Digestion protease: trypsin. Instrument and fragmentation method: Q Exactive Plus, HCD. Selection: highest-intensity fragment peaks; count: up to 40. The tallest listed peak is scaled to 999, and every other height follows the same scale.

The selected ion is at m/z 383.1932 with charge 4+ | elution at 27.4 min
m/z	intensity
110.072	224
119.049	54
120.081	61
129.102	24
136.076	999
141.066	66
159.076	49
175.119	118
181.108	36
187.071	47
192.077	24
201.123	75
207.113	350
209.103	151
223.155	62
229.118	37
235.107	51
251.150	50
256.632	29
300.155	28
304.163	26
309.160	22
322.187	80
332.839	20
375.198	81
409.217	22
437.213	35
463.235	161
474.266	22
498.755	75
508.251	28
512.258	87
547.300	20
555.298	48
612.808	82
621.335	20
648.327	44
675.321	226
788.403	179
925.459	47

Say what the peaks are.
y1 (175.119); y2 (304.163); y3 (375.198); y4 (512.258); y4²⁺ (256.632); y5 (675.321); y6 (788.403); y7 (925.459); y7²⁺ (463.235); y7³⁺ (309.160); y8²⁺ (498.755); y8³⁺ (332.839); y9²⁺ (555.298); y10²⁺ (612.808); y11²⁺ (648.327); b2 (235.107); a2 (207.113); internal-AD-CO (159.076); internal-AH-CO (181.108); internal-AD (187.071); internal-DL-CO (201.123); internal-AH (209.103); internal-HI-CO (223.155); internal-DL (229.118); internal-HI (251.150); internal-ADL (300.155); internal-LAH (322.187); internal-DLAH (437.213); immonium H (110.072); immonium Y (136.076)

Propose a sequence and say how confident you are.
1) AYADLAHIYHAER (high, 99%)

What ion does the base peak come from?
m/z 136.076 = immonium Y; the immonium ion of tyrosine.